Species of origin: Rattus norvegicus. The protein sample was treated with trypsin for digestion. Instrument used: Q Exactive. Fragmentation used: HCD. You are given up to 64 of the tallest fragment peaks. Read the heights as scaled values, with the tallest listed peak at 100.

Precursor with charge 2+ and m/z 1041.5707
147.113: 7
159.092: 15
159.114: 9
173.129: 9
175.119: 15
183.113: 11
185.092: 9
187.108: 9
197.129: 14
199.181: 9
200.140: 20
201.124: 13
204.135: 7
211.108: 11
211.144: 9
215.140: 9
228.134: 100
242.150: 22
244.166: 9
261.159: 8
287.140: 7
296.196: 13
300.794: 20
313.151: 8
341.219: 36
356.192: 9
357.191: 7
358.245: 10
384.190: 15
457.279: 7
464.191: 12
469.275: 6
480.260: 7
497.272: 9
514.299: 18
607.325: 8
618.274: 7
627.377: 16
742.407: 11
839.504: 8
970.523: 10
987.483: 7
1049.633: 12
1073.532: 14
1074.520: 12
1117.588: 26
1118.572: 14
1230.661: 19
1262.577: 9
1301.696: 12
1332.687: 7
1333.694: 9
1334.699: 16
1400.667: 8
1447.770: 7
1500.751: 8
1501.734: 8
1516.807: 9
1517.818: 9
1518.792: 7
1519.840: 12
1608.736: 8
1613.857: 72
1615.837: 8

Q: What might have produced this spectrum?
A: LNLQPSQAIFLDDLGPNVK
P(correct): 0.99
Alternatives: none in contention

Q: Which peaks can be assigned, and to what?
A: 228.134 (b2), 1613.857 (y15), 341.219 (b3), 1117.588 (y10), 242.150 (internal LQ), 200.140 (a2), 1230.661 (y11), 514.299 (y5), 627.377 (y6), 384.190 (internal PSQA), 1301.696 (y12), 211.108 (b2-NH3), 742.407 (y7), 970.523 (y9), 356.192 (internal NLQ), 497.272 (y5-NH3), 1517.818 (y14 iso1), 185.092 (internal PS), 1516.807 (y14), 313.151 (internal QPS), 607.325 (y11-NH3 2+), 261.159 (internal IF), 147.113 (y1), 457.279 (y4), 469.275 (b4)

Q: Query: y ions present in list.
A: y1, y4, y5, y6, y7, y9, y10, y11, y12, y14 and y15.

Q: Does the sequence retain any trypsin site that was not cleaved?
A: There are none.